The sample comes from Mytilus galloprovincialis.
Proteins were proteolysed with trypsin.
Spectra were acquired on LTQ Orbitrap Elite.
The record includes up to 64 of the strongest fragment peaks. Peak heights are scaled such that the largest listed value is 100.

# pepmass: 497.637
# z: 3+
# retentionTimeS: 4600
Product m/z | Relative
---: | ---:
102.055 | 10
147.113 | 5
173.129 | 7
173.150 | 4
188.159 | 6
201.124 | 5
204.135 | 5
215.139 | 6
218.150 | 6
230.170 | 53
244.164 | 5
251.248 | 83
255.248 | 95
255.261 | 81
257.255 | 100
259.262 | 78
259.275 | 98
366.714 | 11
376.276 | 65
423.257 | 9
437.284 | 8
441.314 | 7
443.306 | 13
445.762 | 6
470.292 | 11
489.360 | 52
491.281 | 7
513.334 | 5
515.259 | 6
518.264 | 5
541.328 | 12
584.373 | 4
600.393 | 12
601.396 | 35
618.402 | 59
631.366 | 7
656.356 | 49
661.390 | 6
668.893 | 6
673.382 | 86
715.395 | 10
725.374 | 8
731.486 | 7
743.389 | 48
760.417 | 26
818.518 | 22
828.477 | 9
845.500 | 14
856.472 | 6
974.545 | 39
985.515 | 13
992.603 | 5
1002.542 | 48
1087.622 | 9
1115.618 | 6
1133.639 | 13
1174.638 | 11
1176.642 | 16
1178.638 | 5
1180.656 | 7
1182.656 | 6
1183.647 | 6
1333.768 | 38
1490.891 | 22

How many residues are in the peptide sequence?
Residues: 9.

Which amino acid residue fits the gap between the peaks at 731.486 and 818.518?
The spacing comes out at 87.032. That corresponds to serine (S), residue mass 87.032.

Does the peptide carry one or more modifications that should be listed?
Yes. Mods: a TMT 6/10/11-plex tag on the N-terminus and a TMT 6/10/11-plex tag on K9.

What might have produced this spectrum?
{"(tmt)-TRADSIELK(tmt)": "firm"}

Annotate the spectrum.
| m/z | ion |
|---|---|
| 102.055 | imm E |
| 230.170 | cleaved tag |
| 244.164 | b2²⁺ |
| 376.276 | y1 |
| 470.292 | b2-NH3 |
| 489.360 | y2 |
| 541.328 | b3-NH3 |
| 600.393 | y3-H2O |
| 618.402 | y3 |
| 656.356 | b4-NH3 |
| 673.382 | b4 |
| 731.486 | y4 |
| 743.389 | b5-NH3 |
| 760.417 | b5 |
| 818.518 | y5 |
| 856.472 | b6-NH3 |
| 974.545 | a7 |
| 985.515 | b7-NH3 |
| 1002.542 | b7 |
| 1115.618 | b8 |
| 1490.891 | p |

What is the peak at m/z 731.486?
The peak at m/z 731.486 comes from y4, that is, the last 4 residues (IELK), charge 1+.

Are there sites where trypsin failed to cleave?
Total missed: 1 (after R2).

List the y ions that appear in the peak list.
y1, y2, y3, y4 and y5.

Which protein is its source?
Dyp-type peroxidase C-terminal domain-containing protein (MGAL_10B038734, A0A8B6GYJ9), residues 279 to 287.